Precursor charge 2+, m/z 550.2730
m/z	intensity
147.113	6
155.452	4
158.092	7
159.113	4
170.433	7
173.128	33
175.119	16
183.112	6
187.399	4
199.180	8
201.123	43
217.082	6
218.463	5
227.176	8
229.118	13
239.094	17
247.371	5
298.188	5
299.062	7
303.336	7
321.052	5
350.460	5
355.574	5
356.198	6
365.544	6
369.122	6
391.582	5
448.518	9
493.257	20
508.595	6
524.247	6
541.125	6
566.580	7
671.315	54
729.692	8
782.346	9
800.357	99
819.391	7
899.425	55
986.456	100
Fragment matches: 175.119 -> y1 | 524.247 -> y4 | 671.315 -> y5 | 800.357 -> y6 | 899.425 -> y7 | 986.456 -> y8 | 201.123 -> b2 | 158.092 -> y1-17 | 782.346 -> y6-18 | 183.112 -> b2-18 | 173.128 -> a2 | 229.118 -> int VE
Peptide matches:
- ISVEFEGYR [almost certain, 99%]
Modifications: none; Molecular formula: C50H74N12O16; Explained intensity: 70%; Bond coverage: 6 of 8; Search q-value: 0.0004; Organism: Mus musculus; Precursor neutral mass: 1098.531 Da

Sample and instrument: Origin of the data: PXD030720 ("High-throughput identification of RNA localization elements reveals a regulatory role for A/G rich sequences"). Sample: Mus musculus. Recorded for this sample: material: RNA pull-down eluate from differentiated neuronal cell lysate; extract: desthiobiotinylated RNA affinity purification. Proteolysis was carried out with trypsin. The experiment used Q Exactive HF as its mass spectrometer. The peak lists were processed by MaxQuant, which moves fragments of known charge to their 1+ m/z.